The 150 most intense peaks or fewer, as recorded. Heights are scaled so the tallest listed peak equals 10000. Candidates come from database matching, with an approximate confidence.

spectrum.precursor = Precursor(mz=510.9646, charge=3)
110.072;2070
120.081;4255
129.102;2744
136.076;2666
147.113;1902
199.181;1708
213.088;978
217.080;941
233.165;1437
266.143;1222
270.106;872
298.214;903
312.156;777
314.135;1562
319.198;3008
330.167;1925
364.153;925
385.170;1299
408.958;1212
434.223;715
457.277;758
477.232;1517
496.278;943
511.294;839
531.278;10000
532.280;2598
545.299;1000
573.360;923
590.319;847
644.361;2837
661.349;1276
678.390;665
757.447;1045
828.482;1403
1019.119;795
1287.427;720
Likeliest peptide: IFSELLALLPDTAK [99%]
Monoisotopic mass: 1529.8705 Da
Mass error: +1.0 ppm
From protein: E3 ubiquitin-protein ligase ZNF598 (Znf598, Q80YR4)
Measured neutral mass: 1529.872 Da
Assignments: F immonium = 120.081 | y1-H2O+ = 129.102 | y1+ = 147.113 | internal PD = 213.088 | internal SE = 217.080 | a2+ = 233.165 | y5++ = 266.143 | internal LLA = 298.214 | internal SEL-H2O = 312.156 | internal PDT = 314.135 | y3+ = 319.198 | internal SEL = 330.167 | internal FSE = 364.153 | internal PDTA = 385.170 | y4+ = 434.223 | b4+ = 477.232 | y5+ = 531.278 | y5+ M+1 = 532.280 | b5+ = 590.319 | y6+ = 644.361 | y7+ = 757.447 | y8+ = 828.482

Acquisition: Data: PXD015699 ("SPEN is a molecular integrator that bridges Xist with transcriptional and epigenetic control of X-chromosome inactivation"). The material is from Mus musculus. Digestion enzyme: trypsin. Fragment spectra were generated by HCD and measured on Q Exactive HF-X.